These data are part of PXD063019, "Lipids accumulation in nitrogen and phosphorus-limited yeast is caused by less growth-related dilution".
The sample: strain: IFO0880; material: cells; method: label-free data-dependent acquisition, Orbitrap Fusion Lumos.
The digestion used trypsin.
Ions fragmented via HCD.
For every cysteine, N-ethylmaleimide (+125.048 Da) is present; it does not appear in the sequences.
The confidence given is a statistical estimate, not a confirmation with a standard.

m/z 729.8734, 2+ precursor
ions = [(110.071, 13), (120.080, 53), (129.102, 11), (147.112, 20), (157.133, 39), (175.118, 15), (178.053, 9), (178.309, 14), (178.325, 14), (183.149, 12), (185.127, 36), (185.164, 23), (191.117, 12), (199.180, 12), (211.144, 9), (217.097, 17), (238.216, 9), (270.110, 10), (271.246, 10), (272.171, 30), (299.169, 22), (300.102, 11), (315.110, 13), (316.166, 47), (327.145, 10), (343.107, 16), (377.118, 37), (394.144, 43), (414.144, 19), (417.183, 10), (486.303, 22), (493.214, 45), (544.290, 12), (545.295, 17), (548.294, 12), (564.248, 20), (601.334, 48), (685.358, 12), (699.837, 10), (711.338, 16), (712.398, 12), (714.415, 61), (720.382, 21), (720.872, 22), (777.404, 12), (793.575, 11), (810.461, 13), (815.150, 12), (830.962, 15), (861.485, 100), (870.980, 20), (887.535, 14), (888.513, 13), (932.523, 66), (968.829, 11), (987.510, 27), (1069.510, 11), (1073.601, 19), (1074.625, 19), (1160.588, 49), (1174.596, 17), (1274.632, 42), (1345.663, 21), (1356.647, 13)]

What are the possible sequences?
LANCAFIDTLPR
Match probability: 99%
Other possibilities: n/a

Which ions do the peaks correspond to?
175.12  y1
272.17  y2
486.30  y4
601.33  y5
714.42  y6
861.49  y7
932.52  y8
1160.59  y9
1274.63  y10
1345.66  y11
185.13  b2
299.17  b3
157.13  a2
720.87  prec-H2O++
183.15  int. LP-CO
211.14  int. LP
300.10  int. CA
315.11  int. NC-CO
343.11  int. NC
414.14  int. ANC
120.08  immonium F

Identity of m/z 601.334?
The signal at m/z 601.334 corresponds to y5, namely the last 5 residues (DTLPR), charge 1+.

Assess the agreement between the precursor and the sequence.
The calculated m/z is 729.8741, so the error is -1.0 ppm.

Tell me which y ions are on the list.
y1, y2, y4, y5, y6, y7, y8, y9, y10 and y11.

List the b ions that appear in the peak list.
b2 and b3.